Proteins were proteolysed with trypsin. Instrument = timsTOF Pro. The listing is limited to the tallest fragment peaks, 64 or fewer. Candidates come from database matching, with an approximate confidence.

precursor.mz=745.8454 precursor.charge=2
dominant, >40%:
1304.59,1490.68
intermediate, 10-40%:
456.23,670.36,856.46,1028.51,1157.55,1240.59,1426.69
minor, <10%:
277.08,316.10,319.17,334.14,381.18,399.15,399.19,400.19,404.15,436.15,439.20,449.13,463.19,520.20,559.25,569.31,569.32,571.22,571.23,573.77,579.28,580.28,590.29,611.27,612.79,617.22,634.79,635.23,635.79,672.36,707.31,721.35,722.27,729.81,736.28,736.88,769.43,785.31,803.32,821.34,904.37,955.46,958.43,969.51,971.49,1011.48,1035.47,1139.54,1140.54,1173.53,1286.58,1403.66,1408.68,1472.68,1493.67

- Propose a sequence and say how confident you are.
  SVM(ox)EGDSVTLHSGR
Certainty: 0.99

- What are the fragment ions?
  319.17 is y3 | 334.14 is b3 | 439.20 is y4-NH3 | 449.13 is internal-M(ox)EGD | 456.23 is y4 | 463.19 is b4 | 520.20 is b5 | 569.32 is y5 | 571.23 is b6-CH4SO | 579.28 is y11(2+) | 617.22 is b6-H2O | 635.23 is b6 | 670.36 is y6 | 722.27 is b7 | 769.43 is y7 | 803.32 is b8-H2O | 821.34 is b8 | 856.46 is y8 | 904.37 is b9-H2O | 971.49 is y9 | 1011.48 is y10-NH3 | 1028.51 is y10 | 1035.47 is b10 | 1139.54 is y11-H2O | 1140.54 is y11-NH3 | 1157.55 is y11 | 1240.59 is y12-CH4SO | 1286.58 is y12-H2O | 1304.59 is y12 | 1403.66 is y13 | 1490.68 is prec